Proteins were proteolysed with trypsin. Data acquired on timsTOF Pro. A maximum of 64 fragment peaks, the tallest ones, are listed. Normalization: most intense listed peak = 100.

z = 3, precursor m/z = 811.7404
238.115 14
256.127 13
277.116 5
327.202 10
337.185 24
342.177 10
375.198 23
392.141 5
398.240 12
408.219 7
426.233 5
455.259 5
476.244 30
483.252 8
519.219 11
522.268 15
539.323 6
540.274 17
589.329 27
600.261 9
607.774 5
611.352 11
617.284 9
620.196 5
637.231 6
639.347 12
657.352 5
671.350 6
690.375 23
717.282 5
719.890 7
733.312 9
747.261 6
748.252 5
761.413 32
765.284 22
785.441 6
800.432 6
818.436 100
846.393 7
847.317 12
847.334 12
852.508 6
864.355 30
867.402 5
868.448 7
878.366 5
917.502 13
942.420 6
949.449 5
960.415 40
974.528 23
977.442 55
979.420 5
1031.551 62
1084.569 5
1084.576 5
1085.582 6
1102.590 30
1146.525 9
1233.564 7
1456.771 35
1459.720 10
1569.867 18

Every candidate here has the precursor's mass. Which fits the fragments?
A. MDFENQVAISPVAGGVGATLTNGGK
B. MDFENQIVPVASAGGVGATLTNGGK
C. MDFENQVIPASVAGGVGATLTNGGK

Option: C; peptide: MDFENQVIPASVAGGVGATLTNGGK. Matched b and y ions by option: 15 for A, 15 for B and 17 for C.

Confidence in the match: confident, 99%
Peak identities: y4 (375.198), y5 (476.244), y6 (589.329), y7 (690.375), y8 (761.413), y9 (818.436), y10 (917.502), y11 (974.528), y12 (1031.551), y13 (1102.590), y17 (1456.771), y18 (1569.867), y18++ (785.441), b5 (637.231), b6 (765.284), b7 (864.355), b8 (977.442), y7-NH3++ (337.185), y9-H2O (800.432), y13-H2O (1084.576), y16-H2O++ (671.350), y17-H2O++ (719.890), b5-NH3 (620.196), b6-NH3 (748.252), b7-NH3 (847.334), b8-NH3 (960.415), a8 (949.449), int(PAS) (256.127), int(FE) (277.116), int(NQV) (342.177), int(PASVA) (426.233), int(NQVI) (455.259), int(PASVAG) (483.252), int(FENQ) (519.219), y13-H2O isotope (1085.582)